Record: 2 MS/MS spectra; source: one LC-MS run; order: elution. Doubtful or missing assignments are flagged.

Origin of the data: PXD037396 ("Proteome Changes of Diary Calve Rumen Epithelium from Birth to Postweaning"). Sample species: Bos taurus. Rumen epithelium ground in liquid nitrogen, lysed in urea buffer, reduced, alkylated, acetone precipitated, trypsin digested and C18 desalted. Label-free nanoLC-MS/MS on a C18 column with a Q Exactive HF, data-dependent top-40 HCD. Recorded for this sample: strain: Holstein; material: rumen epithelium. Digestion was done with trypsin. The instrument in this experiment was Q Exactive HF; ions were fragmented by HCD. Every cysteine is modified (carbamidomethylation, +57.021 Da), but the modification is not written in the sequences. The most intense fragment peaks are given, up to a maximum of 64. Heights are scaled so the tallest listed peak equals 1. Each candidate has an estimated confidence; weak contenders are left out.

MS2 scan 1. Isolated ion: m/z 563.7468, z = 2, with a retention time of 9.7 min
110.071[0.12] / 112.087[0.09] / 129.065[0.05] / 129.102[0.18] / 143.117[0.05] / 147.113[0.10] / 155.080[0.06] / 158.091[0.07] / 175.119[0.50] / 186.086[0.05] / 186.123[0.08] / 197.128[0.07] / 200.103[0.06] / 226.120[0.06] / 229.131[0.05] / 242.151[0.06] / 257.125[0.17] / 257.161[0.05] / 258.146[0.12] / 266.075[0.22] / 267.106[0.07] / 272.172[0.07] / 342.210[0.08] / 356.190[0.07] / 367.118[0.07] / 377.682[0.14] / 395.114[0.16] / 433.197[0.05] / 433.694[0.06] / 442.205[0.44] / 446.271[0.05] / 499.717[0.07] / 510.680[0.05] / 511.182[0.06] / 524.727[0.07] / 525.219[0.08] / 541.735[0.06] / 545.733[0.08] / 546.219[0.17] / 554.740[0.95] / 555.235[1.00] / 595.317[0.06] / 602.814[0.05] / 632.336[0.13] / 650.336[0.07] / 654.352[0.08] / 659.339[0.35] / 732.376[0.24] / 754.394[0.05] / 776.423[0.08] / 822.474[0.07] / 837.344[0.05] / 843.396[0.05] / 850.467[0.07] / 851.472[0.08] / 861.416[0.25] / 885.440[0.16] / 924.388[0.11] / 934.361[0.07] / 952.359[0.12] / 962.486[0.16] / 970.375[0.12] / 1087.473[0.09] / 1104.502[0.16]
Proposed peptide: QDEHGYISR, carrying a sodium ion in place of a proton (+21.982 Da) at an undetermined site
Estimated probability: 90%
Ions assigned: [(110.07, "immonium H"), (112.09, "immonium R-17"), (158.09, "y1-17"), (175.12, "y1"), (266.08, "b2"), (267.11, "int(EH)"), (367.12, "a3"), (395.11, "b3"), (499.72, "y8^2"), (554.74, "parent-18^2"), (555.24, "parent-17^2"), (595.32, "y5"), (732.38, "y6"), (843.40, "y7-18"), (861.42, "y7"), (934.36, "b8-18"), (952.36, "b8")]

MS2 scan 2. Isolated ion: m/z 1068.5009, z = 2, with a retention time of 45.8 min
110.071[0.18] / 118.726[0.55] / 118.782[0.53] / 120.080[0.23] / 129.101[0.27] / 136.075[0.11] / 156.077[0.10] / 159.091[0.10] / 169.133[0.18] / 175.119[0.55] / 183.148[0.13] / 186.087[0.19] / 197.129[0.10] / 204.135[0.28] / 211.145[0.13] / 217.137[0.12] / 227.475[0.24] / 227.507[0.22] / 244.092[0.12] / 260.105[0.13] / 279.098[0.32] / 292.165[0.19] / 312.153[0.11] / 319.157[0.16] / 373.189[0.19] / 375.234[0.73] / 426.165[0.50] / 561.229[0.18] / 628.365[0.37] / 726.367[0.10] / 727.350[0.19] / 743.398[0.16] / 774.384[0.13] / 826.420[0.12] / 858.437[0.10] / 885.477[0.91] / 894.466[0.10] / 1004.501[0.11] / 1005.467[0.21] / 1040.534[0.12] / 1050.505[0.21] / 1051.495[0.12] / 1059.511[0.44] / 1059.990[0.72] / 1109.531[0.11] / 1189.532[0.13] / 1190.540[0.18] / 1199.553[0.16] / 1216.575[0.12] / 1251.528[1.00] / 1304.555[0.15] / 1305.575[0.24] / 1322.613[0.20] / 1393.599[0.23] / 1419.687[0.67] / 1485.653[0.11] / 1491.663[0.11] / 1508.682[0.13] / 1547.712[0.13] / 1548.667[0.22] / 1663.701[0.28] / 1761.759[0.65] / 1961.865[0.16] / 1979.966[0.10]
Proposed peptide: unknown